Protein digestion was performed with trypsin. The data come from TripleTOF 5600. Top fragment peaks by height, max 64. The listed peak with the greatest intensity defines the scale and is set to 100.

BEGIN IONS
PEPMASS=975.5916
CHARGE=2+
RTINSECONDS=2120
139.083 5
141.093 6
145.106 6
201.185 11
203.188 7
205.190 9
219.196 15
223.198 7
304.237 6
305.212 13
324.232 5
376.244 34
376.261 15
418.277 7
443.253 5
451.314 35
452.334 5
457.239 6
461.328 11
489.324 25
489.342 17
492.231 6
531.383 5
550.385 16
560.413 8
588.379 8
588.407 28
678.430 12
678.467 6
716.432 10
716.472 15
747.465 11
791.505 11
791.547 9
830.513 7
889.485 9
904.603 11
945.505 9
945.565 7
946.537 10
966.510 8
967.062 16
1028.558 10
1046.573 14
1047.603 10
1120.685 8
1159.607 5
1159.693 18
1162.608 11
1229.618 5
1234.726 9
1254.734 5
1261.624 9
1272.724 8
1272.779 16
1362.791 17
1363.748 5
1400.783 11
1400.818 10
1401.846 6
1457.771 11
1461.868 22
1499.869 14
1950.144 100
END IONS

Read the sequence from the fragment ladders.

A neutral mass of 1949.169 Da follows from the precursor at m/z 975.5916 with charge 2+.

y fragments, read from the C-terminus, starting with one water and one proton (19.018):
y1 451.314: +432.296 = K(+304.21)
y2 550.385: +99.071 = V
y? 904.603: +354.218 = a stretch that the mass alone does not identify
y? 1120.685: +216.082 = a gap that could be D + T, or E + S
y? 1234.726: +114.041 = N
y? 1362.791: +128.065 = Q
y? 1461.868: +99.077 = V
From the last y ion up to MH+: 488.31 = a gap that could be A + L/I, or P + S, after taking off the terminal +304.21

b ions read from the N-terminal end; the starting point is a proton (1.007):
b1 376.244: +375.237 = A with the terminal +304.21
b2 489.342: +113.098 = L/I
b3 588.407: +99.065 = V
b4 716.472: +128.065 = Q
b5 830.513: +114.041 = N
b7 1046.573: +216.060 = a gap that could be D + T, or E + S
b9 1272.724: +226.151 = a gap consistent with L/I + L/I
b11 1499.869: +227.145 = a gap that could be A + R, or L/I + N, or Q + V
Last b ion to MH+ minus water: 432.30 = K(+304.21)

Across the two ladders, b 1272.724 to the complement of y 550.385: 128.07 = Q

From these steps alone: (itraq8)-ALVQN[gap 216.060][gap 226.151]QVK(itraq8). Mass does not tell L from I, so L stands for either.

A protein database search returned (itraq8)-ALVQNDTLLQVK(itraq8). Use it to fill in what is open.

216.060 Da is DT, whose residues add up to 216.075.
226.151 Da is LL, whose residues add up to 226.168.
Total: 1949.177 Da calculated, 1949.169 Da from the precursor.

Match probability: 99%
Annotation: {"tag ion": 305.212, "b1": 376.244, "y1": 451.314, "b2": 489.342, "y2": 550.385, "a3": 560.413, "b3": 588.407, "b4": 716.472, "b5": 830.513, "y5": 904.603, "b7-H2O": 1028.558, "b7": 1046.573, "y7": 1120.685, "y8": 1234.726, "b9-H2O": 1254.734, "b9": 1272.724, "y9": 1362.791, "b10": 1400.818, "y10": 1461.868, "b11": 1499.869}